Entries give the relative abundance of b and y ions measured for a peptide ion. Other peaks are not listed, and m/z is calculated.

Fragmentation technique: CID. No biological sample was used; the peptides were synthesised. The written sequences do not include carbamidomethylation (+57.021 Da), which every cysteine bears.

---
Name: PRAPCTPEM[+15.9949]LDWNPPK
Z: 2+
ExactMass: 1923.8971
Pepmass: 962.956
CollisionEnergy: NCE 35
ions:
  341.218: 100  # y3+
  455.261: 9  # y4+
  641.341: 91  # y5+
  642.789: 36  # b11++
  683.329: 9  # b6+
  792.850: 18  # b13++
  841.377: 18  # b14++
  909.425: 36  # b8+
  914.429: 9  # y15++
  1242.582: 9  # y10+
  1284.571: 91  # b11+
  1470.650: 9  # b12+
  1584.693: 82  # b13+

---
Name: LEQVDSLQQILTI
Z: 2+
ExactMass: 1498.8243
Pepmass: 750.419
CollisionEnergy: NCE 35
ions:
  233.150: 21  # y2+
  243.134: 23  # b2+
  346.234: 18  # y3+
  371.193: 13  # b3+
  459.318: 8  # y4+
  470.261: 18  # b4+
  585.288: 38  # b5+
  587.376: 36  # y5+
  672.320: 28  # b6+
  715.435: 44  # y6+
  785.404: 36  # b7+
  828.519: 13  # y7+
  913.463: 33  # b8+
  915.551: 23  # y8+
  1030.578: 21  # y9+
  1041.521: 26  # b9+
  1129.646: 5  # y10+
  1154.605: 62  # b10+
  1257.705: 13  # y11+
  1267.689: 100  # b11+
  1368.737: 3  # b12+

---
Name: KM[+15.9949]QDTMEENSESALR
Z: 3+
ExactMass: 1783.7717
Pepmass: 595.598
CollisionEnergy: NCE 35
ions:
  175.119: 6  # y1+
  276.138: 6  # b2+
  288.203: 18  # y2+
  331.677: 5  # y6++
  359.240: 11  # y3+
  376.159: 5  # b6++
  388.698: 10  # y7++
  404.196: 6  # b3+
  440.681: 23  # b7++
  446.272: 50  # y4+
  453.220: 10  # y8++
  505.202: 32  # b8++
  517.741: 8  # y9++
  519.223: 10  # b4+
  562.223: 34  # b9++
  575.315: 69  # y5+
  583.261: 100  # y10++
  605.739: 24  # b10++
  620.271: 27  # b5+
  633.785: 5  # y11++
  662.347: 47  # y6+
  670.261: 47  # b11++
  691.299: 5  # y12++
  713.777: 16  # b12++
  749.295: 11  # b13++
  751.311: 27  # b6+
  755.328: 10  # y13++
  776.390: 26  # y7+
  805.837: 26  # b14++
  828.846: 16  # y14++
  880.354: 27  # b7+
  905.432: 8  # y8+
  1009.396: 18  # b8+
  1034.475: 2  # y9+

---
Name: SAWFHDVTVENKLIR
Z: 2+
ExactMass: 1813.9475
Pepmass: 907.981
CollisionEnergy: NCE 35
ions:
  288.203: 2  # y2+
  345.156: 9  # b3+
  401.287: 8  # y3+
  492.224: 4  # b4+
  529.382: 5  # y4+
  593.843: 5  # y10++
  629.283: 18  # b5+
  643.425: 27  # y5+
  662.373: 65  # y11++
  735.907: 44  # y12++
  744.310: 43  # b6+
  764.383: 3  # b13++
  772.468: 39  # y6+
  820.925: 8  # b14++
  828.946: 52  # y13++
  843.378: 38  # b7+
  864.465: 11  # y14++
  871.536: 32  # y7+
  944.426: 9  # b8+
  972.584: 88  # y8+
  1043.495: 8  # b9+
  1071.652: 70  # y9+
  1172.537: 11  # b10+
  1186.679: 100  # y10+
  1286.580: 3  # b11+
  1323.738: 54  # y11+
  1414.675: 4  # b12+
  1470.806: 8  # y12+
  1527.759: 1  # b13+
  1640.843: 9  # b14+